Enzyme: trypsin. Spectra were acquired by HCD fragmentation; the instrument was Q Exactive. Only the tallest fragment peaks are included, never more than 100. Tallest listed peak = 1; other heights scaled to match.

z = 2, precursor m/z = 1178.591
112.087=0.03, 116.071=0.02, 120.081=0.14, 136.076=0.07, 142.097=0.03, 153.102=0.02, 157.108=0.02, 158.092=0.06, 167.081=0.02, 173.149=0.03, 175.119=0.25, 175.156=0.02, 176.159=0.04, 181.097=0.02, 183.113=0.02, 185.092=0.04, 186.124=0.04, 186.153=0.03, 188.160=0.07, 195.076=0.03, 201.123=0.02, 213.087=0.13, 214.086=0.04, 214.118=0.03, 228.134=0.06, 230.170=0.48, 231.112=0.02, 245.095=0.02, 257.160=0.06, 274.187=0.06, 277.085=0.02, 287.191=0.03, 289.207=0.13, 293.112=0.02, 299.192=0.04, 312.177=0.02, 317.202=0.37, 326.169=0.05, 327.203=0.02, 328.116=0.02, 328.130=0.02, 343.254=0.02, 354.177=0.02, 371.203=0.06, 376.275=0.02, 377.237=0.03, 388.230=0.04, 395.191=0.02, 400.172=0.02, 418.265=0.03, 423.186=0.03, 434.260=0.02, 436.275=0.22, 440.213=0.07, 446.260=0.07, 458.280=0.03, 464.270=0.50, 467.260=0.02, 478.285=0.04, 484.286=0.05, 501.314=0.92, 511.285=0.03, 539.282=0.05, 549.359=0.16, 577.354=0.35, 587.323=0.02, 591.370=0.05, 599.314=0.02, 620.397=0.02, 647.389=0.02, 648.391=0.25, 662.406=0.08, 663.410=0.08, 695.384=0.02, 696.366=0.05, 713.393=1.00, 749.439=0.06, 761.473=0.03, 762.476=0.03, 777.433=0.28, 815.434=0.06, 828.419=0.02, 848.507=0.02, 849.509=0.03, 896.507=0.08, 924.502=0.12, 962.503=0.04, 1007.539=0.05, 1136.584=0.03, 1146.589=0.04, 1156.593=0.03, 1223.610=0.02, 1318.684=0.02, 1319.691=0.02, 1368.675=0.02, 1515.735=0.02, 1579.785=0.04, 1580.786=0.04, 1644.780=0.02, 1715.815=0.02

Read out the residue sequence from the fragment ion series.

For the precursor at m/z 1178.591 in charge state 2+, the neutral mass is 2355.167 Da.

y ladder as read from the C-terminus, with water plus a proton (19.018) as the base:
y1 175.119: +156.101 = R
y2 274.187: +99.068 = V
y3 388.230: +114.043 = N
y4 501.314: +113.084 = L/I
y6 713.393: +212.079 = a gap, perhaps D + P
y7 828.419: +115.026 = D
y? 1156.593: +328.174 = a stretch that the mass alone does not identify
Difference between MH+ and the last y ion: 1199.58 = a stretch that the mass alone does not identify

Starting from a proton (1.007), the b series reads from the N-terminus:
b1 317.202: +316.195 = S with the terminal +229.16
b2 464.270: +147.068 = F
b3 577.354: +113.084 = L/I
b4 648.391: +71.037 = A
b5 777.433: +129.042 = E
b6 924.502: +147.069 = F

Between the cleavages of b 924.502 and y 1156.593, by the precursor mass: 276.09 = a gap, perhaps E + M(+15.99)

Partial sequence: [TMT6plex]-SFLAEF[gap 276.09][gap 328.174]D[gap 212.079]LNVR. Mass does not tell L from I, so L stands for either.

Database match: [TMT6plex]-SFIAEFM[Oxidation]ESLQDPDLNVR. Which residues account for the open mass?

276.09: M[Oxidation]E, 276.078 by calculation
328.174: SLQ, 328.175 by calculation
212.079: PD, 212.080 by calculation
Whole peptide: calculated 2355.162 Da, measured 2355.167.

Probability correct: 99%
What each peak is:
R-NH3 immonium	112.087
F immonium	120.081
y(1)-H2O	157.108
y(1)-NH3	158.092
y(1)	175.119
internal SL-H2O	183.113
internal DP-CO	185.092
internal NV-CO	186.124
internal SL	201.123
internal DP	213.087
internal NV	214.118
internal LN	228.134
intact tag	230.170
y(2)-NH3	257.160
y(2)	274.187
internal M[Oxidation]E	277.085
a(1)	289.207
b(1)	317.202
internal PDL	326.169
internal LNV	327.203
internal DPD	328.116
y(3)-NH3	371.203
y(3)	388.230
a(2)	436.275
internal PDLN	440.213
b(2)-H2O	446.260
b(2)	464.270
y(4)-NH3	484.286
y(4)	501.314
internal PDLNV	539.282
a(3)	549.359
b(3)	577.354
y(5)-NH3	599.314
a(4)	620.397
b(4)	648.391
y(6)-H2O	695.384
y(6)-NH3	696.366
y(6)	713.393
a(5)	749.439
b(5)	777.433
y(7)	828.419
a(6)	896.507
b(6)	924.502
b(7)-CH4SO	1007.539
b(8)-CH4SO	1136.584
precursor-CH4SO 2+	1146.589
y(10)	1156.593
b(9)-CH4SO	1223.610
y(12)-CH4SO	1368.675
y(13)-CH4SO	1515.735
b(12)-CH4SO	1579.785
b(12)-CH4SO M+1	1580.786
y(14)-CH4SO	1644.780
y(15)-CH4SO	1715.815